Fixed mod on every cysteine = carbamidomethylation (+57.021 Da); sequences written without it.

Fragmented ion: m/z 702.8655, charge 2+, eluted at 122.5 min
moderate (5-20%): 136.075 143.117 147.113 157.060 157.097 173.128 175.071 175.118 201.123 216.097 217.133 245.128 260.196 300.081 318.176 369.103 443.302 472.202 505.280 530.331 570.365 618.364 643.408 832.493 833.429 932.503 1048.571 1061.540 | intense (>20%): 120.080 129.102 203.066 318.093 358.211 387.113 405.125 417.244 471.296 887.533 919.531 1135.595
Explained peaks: 147.113: y(1) | 318.176: y(3) | 417.244: y(4) | 530.331: y(5) | 643.408: y(6) | 887.533: y(8) | 203.066: b(2) | 318.093: b(3) | 405.125: b(4) | 129.102: y(1)-H2O | 300.081: b(3)-H2O | 387.113: b(4)-H2O | 175.071: a(2) | 173.128: int. SI-CO | 201.123: int. SI | 217.133: int. PF-CO | 245.128: int. PF | 358.211: int. IPF | 471.296: int. IPFL | 570.365: int. PFLLV | 120.080: Imm-F
Candidates:
1) SDDSIPFLLVGNK (0.90)
Molecular formula: C63H101N15O21 | Calculated monoisotopic mass: 1403.7296 Da | Share of listed intensity explained: 68% | Protein: RALA (MEDL_5912, A0A8S3Q2M6) | Position in protein: 190-202 | Protein's organism: Mytilus edulis | Observed mass: 1403.716 Da | Order not shown by the fragments: S1-D2, P6-F7, G11-N12
Another precursor seems to contribute: VGLSESTLLNMLK/2 at m/z 702.89, with 157.097: b(2) | 260.196: y(2) | 505.280: y(4) | 618.364: y(5) | 832.493: y(7) | 919.531: y(8) | 1048.571: y(9) | 1135.595: y(10)

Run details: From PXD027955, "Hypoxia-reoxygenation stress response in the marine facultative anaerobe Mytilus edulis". Sampled organism(s): Mytilus edulis. Experimental condition: material: digestive gland mitochondria; extract: phosphoprotein enrichment; treatment: hypoxia-reoxygenation (10 min anoxia, 15 min reoxygenation). For digestion, trypsin was used. The measurements were made on Q Exactive.